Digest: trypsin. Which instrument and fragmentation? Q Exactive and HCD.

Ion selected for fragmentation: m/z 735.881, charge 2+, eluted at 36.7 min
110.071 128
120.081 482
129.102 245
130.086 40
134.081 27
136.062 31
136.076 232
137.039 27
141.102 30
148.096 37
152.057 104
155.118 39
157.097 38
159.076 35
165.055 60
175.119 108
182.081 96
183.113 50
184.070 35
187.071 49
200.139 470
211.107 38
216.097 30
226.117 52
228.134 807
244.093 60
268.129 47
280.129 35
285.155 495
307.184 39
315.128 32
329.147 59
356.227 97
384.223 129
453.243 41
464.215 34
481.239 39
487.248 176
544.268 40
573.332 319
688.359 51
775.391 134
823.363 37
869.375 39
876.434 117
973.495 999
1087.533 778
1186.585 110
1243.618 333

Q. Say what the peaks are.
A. 175.119 is y1+; 573.332 is y5+; 688.359 is y6+; 775.391 is y7+; 876.434 is y8+; 973.495 is y9+; 487.248 is y9++; 1087.533 is y10+; 544.268 is y10++; 1186.585 is y11+; 1243.618 is y12+; 228.134 is b2+; 285.155 is b3+; 384.223 is b4+; 211.107 is b2-NH3+; 268.129 is b3-NH3+; 481.239 is b5-NH3+; 200.139 is a2+; 356.227 is a4+; 129.102 is internal GV-CO; 157.097 is internal GV; 159.076 is internal GE-CO; 187.071 is internal GE

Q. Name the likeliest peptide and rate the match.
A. NLGVNPTSDGEVIR
Probability: 99%

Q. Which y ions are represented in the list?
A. y1, y5, y6, y7, y8, y9, y10, y11 and y12.

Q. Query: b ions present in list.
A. b2, b3 and b4.